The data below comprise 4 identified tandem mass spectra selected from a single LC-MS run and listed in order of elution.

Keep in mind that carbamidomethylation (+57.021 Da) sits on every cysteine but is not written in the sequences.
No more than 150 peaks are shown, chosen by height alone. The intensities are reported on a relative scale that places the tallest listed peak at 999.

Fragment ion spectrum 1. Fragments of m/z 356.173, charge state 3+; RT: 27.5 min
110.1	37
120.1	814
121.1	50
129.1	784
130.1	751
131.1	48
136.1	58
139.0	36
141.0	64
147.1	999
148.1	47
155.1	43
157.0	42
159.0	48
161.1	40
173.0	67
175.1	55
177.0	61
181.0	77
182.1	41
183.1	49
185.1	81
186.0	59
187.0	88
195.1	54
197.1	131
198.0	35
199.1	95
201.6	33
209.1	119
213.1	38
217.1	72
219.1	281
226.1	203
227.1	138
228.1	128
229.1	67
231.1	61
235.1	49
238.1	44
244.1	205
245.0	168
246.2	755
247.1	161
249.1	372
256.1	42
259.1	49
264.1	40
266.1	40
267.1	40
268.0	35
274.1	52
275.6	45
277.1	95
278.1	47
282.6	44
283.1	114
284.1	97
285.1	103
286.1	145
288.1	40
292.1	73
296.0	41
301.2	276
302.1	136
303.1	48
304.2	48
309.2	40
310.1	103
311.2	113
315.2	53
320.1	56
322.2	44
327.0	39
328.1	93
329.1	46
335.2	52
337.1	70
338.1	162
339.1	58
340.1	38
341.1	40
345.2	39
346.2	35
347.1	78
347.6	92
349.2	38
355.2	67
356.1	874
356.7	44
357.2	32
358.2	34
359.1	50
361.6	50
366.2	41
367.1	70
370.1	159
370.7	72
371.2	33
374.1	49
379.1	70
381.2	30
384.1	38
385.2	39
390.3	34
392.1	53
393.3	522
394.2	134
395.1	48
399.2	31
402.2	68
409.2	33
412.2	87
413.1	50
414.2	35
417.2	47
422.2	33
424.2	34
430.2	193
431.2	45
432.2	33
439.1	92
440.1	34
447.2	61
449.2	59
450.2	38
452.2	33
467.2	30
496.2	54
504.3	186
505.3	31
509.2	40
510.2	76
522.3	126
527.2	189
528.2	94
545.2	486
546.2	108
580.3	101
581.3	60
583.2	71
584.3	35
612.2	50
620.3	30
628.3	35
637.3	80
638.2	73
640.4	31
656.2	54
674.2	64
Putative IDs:
1) KDGEDEFVK (99%)
Fragment annotation:
mz,ion
120.1,F immonium
129.1,y1-H2O
147.1,y1
197.1,y3 2+
226.1,b2-H2O
244.1,b2
246.2,y2
283.1,b3-H2O
301.2,b3
338.1,b6 2+
393.3,y3
394.2,y3 13C
412.2,y7 2+ or b4-H2O
430.2,b4
431.2,b4 13C
522.3,y4
527.2,b5-H2O
545.2,b5
546.2,b5 13C
637.3,y5
674.2,b6

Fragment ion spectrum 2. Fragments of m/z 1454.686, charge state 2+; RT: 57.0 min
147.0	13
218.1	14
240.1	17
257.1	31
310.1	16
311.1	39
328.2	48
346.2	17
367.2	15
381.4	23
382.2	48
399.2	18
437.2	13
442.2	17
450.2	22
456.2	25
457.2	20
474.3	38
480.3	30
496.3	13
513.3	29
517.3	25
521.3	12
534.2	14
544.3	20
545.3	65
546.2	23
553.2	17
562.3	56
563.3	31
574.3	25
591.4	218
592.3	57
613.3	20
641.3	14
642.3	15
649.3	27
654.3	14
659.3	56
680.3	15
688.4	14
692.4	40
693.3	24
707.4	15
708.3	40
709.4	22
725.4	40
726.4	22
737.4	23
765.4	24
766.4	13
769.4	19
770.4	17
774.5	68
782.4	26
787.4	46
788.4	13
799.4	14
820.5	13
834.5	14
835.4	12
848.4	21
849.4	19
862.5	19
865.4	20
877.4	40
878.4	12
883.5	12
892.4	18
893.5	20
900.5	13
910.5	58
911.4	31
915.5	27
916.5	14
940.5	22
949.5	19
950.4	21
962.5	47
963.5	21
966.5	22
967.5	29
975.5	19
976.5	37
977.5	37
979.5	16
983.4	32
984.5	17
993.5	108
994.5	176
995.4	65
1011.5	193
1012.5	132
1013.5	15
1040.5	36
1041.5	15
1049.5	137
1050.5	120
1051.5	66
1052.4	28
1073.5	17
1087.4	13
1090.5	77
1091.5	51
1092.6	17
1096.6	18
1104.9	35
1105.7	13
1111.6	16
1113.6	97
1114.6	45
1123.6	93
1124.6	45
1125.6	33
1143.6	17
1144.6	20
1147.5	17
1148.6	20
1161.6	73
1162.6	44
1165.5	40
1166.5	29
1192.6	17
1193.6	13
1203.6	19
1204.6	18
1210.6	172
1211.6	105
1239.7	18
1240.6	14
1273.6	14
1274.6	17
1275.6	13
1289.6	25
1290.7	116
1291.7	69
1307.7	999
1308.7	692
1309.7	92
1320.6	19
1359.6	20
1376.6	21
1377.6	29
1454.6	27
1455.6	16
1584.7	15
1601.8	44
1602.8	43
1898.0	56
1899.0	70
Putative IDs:
1) QQAAYYGQTPGPGGPQPPPTQQGQQQAQ (99%)
Fragment annotation:
mz,ion
257.1,b2
311.1,b3-NH3
382.2,b4-NH3
456.2,y4-H2O
474.3,y4
545.3,b5-NH3
546.2,b5-NH3 13C
562.3,b5
659.3,y6
708.3,b6-NH3
709.4,b6-NH3 13C
725.4,b6
726.4,b6 13C
765.4,b7-NH3
766.4,b7-NH3 13C
782.4,b7
787.4,y7
788.4,y7 13C
910.5,b8
911.4,b8 13C
915.5,y8
916.5,y8 13C
983.4,a9
993.5,b9-H2O
994.5,b9-NH3
995.4,b9-NH3 13C
1011.5,b9
1012.5,b9 13C
1090.5,b10-H2O
1113.6,y10
1114.6,y10 13C
1165.5,b11
1166.5,b11 13C
1210.6,y11
1211.6,y11 13C
1289.6,y12-H2O
1290.7,y12-NH3
1307.7,y12
1308.7,y12 13C
1359.6,b14-NH3
1376.6,b14
1601.8,b16
1602.8,b16 13C
1898.0,y19
1899.0,y19 13C

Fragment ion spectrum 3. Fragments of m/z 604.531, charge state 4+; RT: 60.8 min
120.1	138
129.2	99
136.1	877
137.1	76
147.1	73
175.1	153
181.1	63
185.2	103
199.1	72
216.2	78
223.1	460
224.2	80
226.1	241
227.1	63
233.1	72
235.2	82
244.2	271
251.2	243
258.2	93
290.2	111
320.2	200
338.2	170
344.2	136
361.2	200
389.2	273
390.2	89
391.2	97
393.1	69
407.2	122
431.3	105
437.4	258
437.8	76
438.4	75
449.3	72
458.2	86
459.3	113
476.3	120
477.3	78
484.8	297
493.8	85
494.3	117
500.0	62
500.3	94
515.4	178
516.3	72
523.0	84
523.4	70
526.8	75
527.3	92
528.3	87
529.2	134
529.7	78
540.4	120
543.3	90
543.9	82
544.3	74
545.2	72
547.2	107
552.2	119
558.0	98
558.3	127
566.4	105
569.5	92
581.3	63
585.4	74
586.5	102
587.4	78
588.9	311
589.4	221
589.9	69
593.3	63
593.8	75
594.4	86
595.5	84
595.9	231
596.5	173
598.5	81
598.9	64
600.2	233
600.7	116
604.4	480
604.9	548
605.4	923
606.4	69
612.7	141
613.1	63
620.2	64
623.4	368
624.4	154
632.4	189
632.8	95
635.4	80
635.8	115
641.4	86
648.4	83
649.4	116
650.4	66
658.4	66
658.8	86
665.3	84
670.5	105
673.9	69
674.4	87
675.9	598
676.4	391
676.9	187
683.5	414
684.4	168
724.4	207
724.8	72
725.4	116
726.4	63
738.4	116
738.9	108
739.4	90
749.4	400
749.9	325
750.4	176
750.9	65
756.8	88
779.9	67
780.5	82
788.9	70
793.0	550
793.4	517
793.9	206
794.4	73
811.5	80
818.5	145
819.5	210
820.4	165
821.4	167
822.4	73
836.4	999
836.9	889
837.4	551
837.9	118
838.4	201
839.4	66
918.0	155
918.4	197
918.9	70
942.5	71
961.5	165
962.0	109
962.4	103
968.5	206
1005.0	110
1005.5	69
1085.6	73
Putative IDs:
1) ENYSSYSSFSSPHMKPAPVGSR (99%)
Fragment annotation:
mz,ion
120.1,F immonium
136.1,Y immonium
175.1,y1
216.2,a2
244.2,b2 or y2-H2O
407.2,b3
515.4,y5
516.3,y5 13C
581.3,b5
586.5,y6
588.9,y11 2+
600.2,prec-H2O 4+
620.2,b11 2+
632.4,y12 2+
675.9,y13 2+
683.5,y7
684.4,y7 13C
749.4,y14 2+
793.0,y15 2+
811.5,y8
836.4,y16 2+
918.0,y17 2+
942.5,y9
961.5,y18 2+
1005.0,y19 2+

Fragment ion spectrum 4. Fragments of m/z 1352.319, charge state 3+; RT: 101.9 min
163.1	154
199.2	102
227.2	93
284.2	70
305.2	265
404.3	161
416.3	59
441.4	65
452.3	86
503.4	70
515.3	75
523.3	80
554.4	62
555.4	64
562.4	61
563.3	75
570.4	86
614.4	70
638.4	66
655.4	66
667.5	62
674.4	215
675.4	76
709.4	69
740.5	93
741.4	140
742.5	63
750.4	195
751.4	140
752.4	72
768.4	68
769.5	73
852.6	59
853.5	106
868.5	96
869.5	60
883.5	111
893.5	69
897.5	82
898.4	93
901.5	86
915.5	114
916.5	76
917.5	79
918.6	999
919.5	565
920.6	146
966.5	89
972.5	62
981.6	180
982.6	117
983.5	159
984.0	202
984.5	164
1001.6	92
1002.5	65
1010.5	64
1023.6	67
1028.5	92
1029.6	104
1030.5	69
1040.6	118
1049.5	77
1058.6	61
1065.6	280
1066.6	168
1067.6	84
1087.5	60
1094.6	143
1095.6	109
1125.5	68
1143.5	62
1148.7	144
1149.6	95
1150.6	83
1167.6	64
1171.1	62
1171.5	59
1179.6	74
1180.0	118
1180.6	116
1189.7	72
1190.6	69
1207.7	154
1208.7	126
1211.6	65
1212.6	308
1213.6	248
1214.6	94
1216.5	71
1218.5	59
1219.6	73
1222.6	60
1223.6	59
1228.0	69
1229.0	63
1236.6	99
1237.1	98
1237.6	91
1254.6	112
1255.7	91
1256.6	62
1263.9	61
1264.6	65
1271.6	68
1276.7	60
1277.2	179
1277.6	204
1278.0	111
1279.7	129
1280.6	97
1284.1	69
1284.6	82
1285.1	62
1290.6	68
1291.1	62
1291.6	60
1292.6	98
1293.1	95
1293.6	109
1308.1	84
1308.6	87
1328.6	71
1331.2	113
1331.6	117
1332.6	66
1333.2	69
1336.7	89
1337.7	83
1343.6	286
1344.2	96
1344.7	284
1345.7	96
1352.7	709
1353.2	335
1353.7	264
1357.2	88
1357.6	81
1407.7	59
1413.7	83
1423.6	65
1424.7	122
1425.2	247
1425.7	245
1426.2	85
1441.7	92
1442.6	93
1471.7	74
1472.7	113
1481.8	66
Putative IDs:
1) EGPEGANLFIYHLPQEFGDQDLLQMFM[+15.9949]PFGNVVSAK (85%)
Fragment annotation:
mz,ion
284.2,b3
305.2,y3
404.3,y4
503.4,y5
523.3,b6-H2O
638.4,b7-NH3
655.4,b7
674.4,y7
675.4,y7 13C
750.4,b8-H2O
768.4,b8
897.5,b9-H2O
898.4,b9-NH3 or b16 2+
901.5,y9-NH3
915.5,b9
916.5,b9 13C
918.6,y9
919.5,y9 13C
1010.5,b10-H2O
1028.5,b10 or y18 2+
1065.6,y10
1066.6,y10 13C
1179.6,b21 2+
1212.6,y11
1213.6,y11 13C
1292.6,b23 2+
1328.6,b12
1343.6,y12
1424.7,b13-NH3
1441.7,b13
1442.6,b13 13C
1471.7,y13

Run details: Species sampled: Homo sapiens. Digestion: trypsin. The measurements used Orbitrap Fusion Lumos as the mass spectrometer and HCD for fragmentation. MS2 resolution: low (0.5 m/z tolerance).